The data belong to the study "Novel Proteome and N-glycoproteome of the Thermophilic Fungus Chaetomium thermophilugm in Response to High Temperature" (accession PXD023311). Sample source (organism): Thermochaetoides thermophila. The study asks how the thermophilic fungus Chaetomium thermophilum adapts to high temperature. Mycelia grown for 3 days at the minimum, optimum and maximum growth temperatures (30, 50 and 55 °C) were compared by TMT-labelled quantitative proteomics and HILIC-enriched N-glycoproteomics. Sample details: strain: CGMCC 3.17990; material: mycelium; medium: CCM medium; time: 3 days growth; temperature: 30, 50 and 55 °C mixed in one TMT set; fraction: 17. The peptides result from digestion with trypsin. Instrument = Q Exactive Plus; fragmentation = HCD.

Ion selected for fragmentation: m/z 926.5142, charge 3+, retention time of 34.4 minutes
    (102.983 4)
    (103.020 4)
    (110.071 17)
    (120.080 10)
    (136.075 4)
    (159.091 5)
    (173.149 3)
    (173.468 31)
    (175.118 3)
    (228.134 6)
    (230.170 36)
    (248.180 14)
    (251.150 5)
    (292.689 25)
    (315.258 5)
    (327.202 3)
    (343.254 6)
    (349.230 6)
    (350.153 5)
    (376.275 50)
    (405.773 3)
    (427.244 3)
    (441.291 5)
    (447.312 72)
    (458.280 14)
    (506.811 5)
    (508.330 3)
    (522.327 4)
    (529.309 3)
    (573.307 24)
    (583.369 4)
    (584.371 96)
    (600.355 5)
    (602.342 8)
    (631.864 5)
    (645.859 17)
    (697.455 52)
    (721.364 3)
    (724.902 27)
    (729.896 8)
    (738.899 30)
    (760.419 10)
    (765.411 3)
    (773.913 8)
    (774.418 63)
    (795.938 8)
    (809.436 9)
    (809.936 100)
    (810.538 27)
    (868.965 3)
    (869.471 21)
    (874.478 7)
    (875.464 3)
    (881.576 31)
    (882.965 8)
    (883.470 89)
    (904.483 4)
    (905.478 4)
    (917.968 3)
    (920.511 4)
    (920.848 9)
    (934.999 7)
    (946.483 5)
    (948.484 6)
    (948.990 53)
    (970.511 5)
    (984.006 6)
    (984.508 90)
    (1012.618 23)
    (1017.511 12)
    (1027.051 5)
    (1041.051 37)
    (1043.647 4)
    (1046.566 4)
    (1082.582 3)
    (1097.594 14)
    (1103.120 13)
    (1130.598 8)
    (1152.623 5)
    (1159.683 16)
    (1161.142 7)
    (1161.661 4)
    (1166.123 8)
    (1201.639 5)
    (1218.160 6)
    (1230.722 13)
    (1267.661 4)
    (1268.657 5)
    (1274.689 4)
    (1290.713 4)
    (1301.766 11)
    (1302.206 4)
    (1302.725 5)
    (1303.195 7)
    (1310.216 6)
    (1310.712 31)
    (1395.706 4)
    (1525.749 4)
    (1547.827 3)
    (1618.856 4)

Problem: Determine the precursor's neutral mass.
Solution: From (m/z − 1.00728) × 3 we get 2776.521 Da.

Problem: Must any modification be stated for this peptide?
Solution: Yes, it is modified: a TMT 6/10/11-plex tag on the N-terminus, a TMT 6/10/11-plex tag on K4, carbamidomethylation on C6 and a TMT 6/10/11-plex tag on K18.

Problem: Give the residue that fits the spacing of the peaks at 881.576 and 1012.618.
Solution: Here the gap is 131.042, a match for methionine (M) with its residue mass of 131.040.

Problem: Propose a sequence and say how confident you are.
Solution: (tmt)-IDDK(tmt)LC(cam)SWAAFMALLHAK(tmt) (99%)

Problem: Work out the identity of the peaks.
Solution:
809.936: b10++
584.371: y3+
984.508: b13++
883.470: b11++
447.312: y2+
774.418: b9++
948.990: b12++
697.455: y4+
376.275: y1+
1041.051: b14++
230.170: tag ion
881.576: y6+
738.899: b8++
810.538: y5+
292.689: y3++
573.307: b3+
1012.618: y7+
645.859: b7++
110.071: H immonium
1159.683: y8+
458.280: b2+
1097.594: b15++
1103.120: y15++
1230.722: y9+
1301.766: y10+
120.080: F immonium
920.848: precursor-NH3+++
729.896: b8-H2O++
602.342: b6++
1166.123: b16++
343.254: b1+
349.230: y4++
1218.160: y17++
251.150: int. LH
441.291: y6++
506.811: y7++
315.258: a1+
350.153: int. AFM
159.091: W immonium
1201.639: b17++
1043.647: b5+
522.327: b5++
920.511: precursor-H2O+++
1618.856: b10+
1290.713: b7+
765.411: b9-H2O++
1547.827: b9+
405.773: y5++

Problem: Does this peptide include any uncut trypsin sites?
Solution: The sequence shows 1: after K4.

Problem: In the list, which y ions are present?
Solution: y1, y2, y3, y4, y5, y6, y7, y8, y9, y10, y15 and y17.

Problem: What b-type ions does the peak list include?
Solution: b1, b2, b3, b5, b6, b7, b8, b9, b10, b11, b12, b13, b14, b15, b16 and b17.